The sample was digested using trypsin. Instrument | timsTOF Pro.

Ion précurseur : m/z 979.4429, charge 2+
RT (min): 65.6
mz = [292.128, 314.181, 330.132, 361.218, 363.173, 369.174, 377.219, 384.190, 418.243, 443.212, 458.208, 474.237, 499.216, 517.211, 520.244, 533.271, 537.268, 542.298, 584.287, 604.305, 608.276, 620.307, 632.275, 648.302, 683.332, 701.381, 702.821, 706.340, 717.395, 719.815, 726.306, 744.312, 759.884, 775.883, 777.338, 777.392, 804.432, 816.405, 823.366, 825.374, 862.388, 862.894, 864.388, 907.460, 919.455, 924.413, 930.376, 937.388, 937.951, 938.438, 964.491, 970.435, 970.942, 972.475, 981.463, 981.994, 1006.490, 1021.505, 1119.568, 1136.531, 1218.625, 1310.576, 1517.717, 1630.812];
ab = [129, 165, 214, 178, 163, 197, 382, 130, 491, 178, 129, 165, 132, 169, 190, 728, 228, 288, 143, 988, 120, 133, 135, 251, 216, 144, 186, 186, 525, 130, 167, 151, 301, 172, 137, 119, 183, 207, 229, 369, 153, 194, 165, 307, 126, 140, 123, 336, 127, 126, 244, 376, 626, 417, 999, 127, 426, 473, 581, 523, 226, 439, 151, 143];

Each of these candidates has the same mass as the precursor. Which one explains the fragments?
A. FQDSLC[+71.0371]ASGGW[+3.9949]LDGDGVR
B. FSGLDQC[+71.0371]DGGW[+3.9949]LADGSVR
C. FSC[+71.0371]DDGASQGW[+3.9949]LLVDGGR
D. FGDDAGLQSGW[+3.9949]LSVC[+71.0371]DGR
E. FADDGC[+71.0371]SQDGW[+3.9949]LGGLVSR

Choice B, FSGLDQC[+71.0371]DGGW[+3.9949]LADGSVR.

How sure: high
Peak annotations:
604.305  y6
533.271  y5
970.942  prec-NH3(2+)
717.395  y7
1136.531  y11
418.243  y4
1021.505  y10
1310.576  y12
970.435  prec-H2O(2+)
825.374  y15-NH3(2+)
937.388  b8
907.460  y8
648.302  b6
964.491  y9
862.894  y16(2+) M+1
520.244  b5
361.218  y3
474.237  y9-NH3(2+)
862.388  y16(2+)
777.338  y14(2+)
620.307  a6
719.815  y13(2+)
292.128  b3